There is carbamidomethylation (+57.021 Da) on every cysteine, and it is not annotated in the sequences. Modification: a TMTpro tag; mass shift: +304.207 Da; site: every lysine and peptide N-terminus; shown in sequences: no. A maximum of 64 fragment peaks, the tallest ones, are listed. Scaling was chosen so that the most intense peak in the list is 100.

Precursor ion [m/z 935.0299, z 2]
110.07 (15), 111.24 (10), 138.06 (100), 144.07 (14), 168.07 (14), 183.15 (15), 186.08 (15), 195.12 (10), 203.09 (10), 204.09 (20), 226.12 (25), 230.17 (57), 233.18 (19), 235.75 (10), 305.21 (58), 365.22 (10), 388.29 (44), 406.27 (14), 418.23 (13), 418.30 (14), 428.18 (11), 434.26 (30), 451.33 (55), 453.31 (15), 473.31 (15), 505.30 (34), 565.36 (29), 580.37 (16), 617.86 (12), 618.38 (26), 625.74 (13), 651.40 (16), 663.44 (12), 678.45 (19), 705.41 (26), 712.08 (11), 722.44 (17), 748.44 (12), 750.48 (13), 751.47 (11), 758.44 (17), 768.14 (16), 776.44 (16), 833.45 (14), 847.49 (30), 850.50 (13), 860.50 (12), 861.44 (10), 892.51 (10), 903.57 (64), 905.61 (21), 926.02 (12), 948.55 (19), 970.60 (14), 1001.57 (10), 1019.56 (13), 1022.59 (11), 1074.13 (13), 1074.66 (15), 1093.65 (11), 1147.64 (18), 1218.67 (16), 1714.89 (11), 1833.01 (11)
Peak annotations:
451.33 → y(1) +K
580.37 → y(2) +E
651.40 → y(3) +A
722.44 → y(4) +A
850.50 → y(5) +Q
1022.59 → y(7) +TA
434.26 → b(1) +E
505.30 → b(2) +A
618.38 → b(3) +L
705.41 → b(4) +S
847.49 → b(6) +AA
948.55 → b(7) +T
1147.64 → b(9) +AQ
1218.67 → b(10) +A
758.44 → b(5)-H2O
1001.57 → b(8)-H2O
406.27 → a(1)
305.21 → whole tag
Sequences that fit:
1) EALSAATAQAAEK 0.90
PTMs: only the fixed ones | Chemical formula: C68[13C]14H139N17[15N]4O27 | Calculated monoisotopic mass: 1868.0500 Da | Matched intensity: 33% | Backbone bonds with an ion: 11 of 12 | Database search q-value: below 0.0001 | Protein match: Intermembrane lipid transfer protein VPS13C (Vps13c, Q8BX70) | Location: 1210-1222 | Order not fixed by the main ion series: none

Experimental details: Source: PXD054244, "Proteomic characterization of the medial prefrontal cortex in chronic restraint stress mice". The sample material stems from Mus musculus. Recorded for this sample: material: medial prefrontal cortex. Protease for the digest: trypsin. The peptides were measured on Orbitrap Fusion Lumos.